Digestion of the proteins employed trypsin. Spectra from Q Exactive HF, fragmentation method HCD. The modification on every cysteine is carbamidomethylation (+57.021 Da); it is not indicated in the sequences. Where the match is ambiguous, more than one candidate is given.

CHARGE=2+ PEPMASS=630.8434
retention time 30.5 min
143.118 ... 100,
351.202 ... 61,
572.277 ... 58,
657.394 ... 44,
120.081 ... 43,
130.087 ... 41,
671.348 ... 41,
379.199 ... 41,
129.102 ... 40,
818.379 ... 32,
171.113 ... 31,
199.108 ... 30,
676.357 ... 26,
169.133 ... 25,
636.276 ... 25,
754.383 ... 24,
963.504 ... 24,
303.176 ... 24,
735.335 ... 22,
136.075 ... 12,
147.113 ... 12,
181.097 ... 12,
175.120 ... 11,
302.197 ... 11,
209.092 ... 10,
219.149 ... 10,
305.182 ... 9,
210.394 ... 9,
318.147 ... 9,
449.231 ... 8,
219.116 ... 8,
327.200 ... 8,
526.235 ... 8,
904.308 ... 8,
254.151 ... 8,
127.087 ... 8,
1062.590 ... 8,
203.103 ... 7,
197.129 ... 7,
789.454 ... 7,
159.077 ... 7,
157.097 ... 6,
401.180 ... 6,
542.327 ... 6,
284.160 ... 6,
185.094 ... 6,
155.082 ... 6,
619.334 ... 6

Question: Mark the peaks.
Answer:
147.113	y(1) +K
449.231	y(4) +QSS
619.334	y(6) +GL
676.357	y(7) +G
789.454	y(8) +L
963.504	y(10) +SS
1062.590	y(11) +V
199.108	b(2) +TP
129.102	y(1)-H2O
130.087	y(1)-NH3
181.097	b(2)-H2O
171.113	a(2)
284.160	internal PVS

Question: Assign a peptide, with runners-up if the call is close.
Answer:
- TPVSSLGGLQSSK, 99%